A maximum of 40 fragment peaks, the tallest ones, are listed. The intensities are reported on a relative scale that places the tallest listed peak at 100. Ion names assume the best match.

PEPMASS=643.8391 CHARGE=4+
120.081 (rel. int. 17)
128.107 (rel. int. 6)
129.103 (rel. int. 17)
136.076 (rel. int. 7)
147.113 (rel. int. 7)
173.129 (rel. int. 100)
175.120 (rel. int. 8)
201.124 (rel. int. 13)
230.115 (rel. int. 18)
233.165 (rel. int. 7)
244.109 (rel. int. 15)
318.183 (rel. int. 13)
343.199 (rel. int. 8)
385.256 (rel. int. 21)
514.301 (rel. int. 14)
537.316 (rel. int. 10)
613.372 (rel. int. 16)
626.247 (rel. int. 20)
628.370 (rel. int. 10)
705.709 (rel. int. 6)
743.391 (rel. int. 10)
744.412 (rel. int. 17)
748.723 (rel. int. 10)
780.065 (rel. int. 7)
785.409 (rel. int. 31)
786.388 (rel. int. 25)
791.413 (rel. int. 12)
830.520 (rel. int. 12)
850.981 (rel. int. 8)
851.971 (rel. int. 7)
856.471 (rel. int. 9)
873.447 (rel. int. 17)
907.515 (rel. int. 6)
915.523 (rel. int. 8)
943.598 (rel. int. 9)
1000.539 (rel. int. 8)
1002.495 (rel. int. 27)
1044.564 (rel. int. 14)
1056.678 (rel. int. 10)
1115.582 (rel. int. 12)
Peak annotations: 175.120 = y1 +R; 385.256 = y3 +PL; 514.301 = y4 +E; 613.372 = y5 +V; 744.412 = y6 +M; 873.447 = y7 +E; 1002.495 = y8 +E; 1115.582 = y9 +I; 850.981 = y14++; 907.515 = y15++ +L; 1000.539 = y17++ +GE; 705.709 = y18+++ +N(+0.98); 748.723 = y19+++ +E; 791.413 = y20+++ +Q; 201.124 = b2 +SI; 173.129 = a2
Putative peptide: SIQEN(+0.98)GELKIESKIEEMVEPLR, probability 0.80; or SIQ(+0.98)ENGELKIESKIEEMVEPLR, probability 0.15
From protein: UDP-glucuronic acid decarboxylase 1 (UXS1, Q8NBZ7)

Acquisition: This one is from Homo sapiens. The protease here was trypsin. Fragmentation | HCD.